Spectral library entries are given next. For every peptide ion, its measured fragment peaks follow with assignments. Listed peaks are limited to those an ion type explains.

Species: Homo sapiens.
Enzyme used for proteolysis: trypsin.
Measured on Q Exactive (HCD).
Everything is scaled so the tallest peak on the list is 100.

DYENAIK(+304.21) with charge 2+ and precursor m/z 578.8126
102.055	7	Imm-E
136.076	29	Imm-Y
158.092	7	int NA-CO
186.087	7	int NA
216.098	2	int EN-CO
226.082	8	int EN-H2O
244.093	9	int EN
251.103	100	a2
261.088	3	b2-H2O
265.119	3	int YE-CO
279.097	20	b2
293.113	4	int YE
297.119	8	int ENA-H2O
305.214	12	whole tag
315.130	5	int ENA
390.130	3	b3-H2O
408.139	5	b3
451.320	88	y1
478.191	2	int YENA
564.404	35	y2
593.221	9	b5
635.441	12	y3
749.482	6	y4
Match confidence: 95%

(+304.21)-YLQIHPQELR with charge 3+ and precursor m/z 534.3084
101.071	13	Imm-Q
110.072	100	Imm-H
112.087	4	Imm-R-NH3
136.076	12	Imm-Y
158.092	8	y1-NH3
175.119	27	y1
198.124	3	int PQ-CO
223.155	3	int IH-CO
226.118	16	int PQ
235.119	5	int HP
242.150	4	int LQ
251.150	2	int IH
258.109	2	int QE
271.176	6	y2-NH3
288.203	39	y2
305.214	7	whole tag
321.682	5	y5++
355.161	16	int PQE
379.208	2	int QIH
417.245	5	y3
440.283	10	a1
468.246	5	int PQEL
468.277	48	b1
528.276	3	y4-NH3
545.304	9	y4
553.367	5	a2
581.362	37	b2
625.330	9	y5-NH3
642.357	83	y5
681.425	9	a3
709.420	54	b3
762.391	2	y6-NH3
779.416	18	y6
794.508	4	a4
822.504	11	b4
892.500	8	y7
1003.536	2	y8-NH3
1020.556	6	y8
1133.642	6	y9
Match confidence: 99%

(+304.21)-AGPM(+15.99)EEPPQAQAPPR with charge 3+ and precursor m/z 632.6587
101.071	6	Imm-Q
102.055	17	Imm-E
175.119	13	y1
195.113	5	int PP
198.124	4	int PQ-CO
200.103	3	int QA
226.118	14	int PQ
241.082	7	int EE-H2O
255.145	6	y2-NH3
259.092	4	int EE
272.172	4	y2
297.156	7	int PQA
305.214	6	whole tag
323.171	7	int PPQ
348.256	8	a1
352.198	19	y3-NH3
369.224	26	y3
374.139	3	int PM(+15.99)E
376.252	29	b1
394.208	6	int PPQA
425.215	4	int PQAQ
432.738	16	y8++
433.273	100	b2
440.262	14	y4
481.264	24	y9++
496.251	4	int PQAQA
522.268	7	int PPQAQ
568.320	10	y5
593.304	10	int PPQAQA
613.363	9	b4-CH4SO
639.357	26	y6
677.361	16	b4
742.406	10	b5-CH4SO
750.389	7	y7-NH3
767.416	14	y7
778.410	3	a5
806.404	9	b5
864.468	45	y8
871.448	11	b6-CH4SO
907.453	4	a6
935.448	9	b6
944.497	5	y9-NH3
961.521	66	y9
Match confidence: 99%

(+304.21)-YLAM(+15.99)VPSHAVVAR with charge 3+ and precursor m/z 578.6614
110.072	53	Imm-H
136.076	8	Imm-Y
143.118	6	int AV-CO
158.092	6	y1-NH3
171.113	5	int AV
175.119	26	y1
209.103	7	int HA
225.098	7	int SH
229.130	5	y2-NH3
296.135	6	int SHA
305.214	18	whole tag
308.171	5	int HAV
322.151	5	int PSH
326.698	15	y6++
345.224	6	y3
393.189	13	int PSHA
418.740	6	y8++
440.283	12	a1
444.293	15	y4
468.277	43	b1
492.255	12	int PSHAV
515.330	36	y5
553.366	5	a2
581.362	52	b2
591.325	8	int PSHAVV
624.404	5	a3
652.398	100	b3
735.433	26	b4-CH4SO
739.421	18	y7
799.434	18	b4
818.462	4	y8-H2O
819.451	5	y8-NH3
836.473	77	y8
898.500	5	b5
935.544	7	y9
1018.583	5	y10-CH4SO
1089.616	6	y11-CH4SO
Match confidence: 99%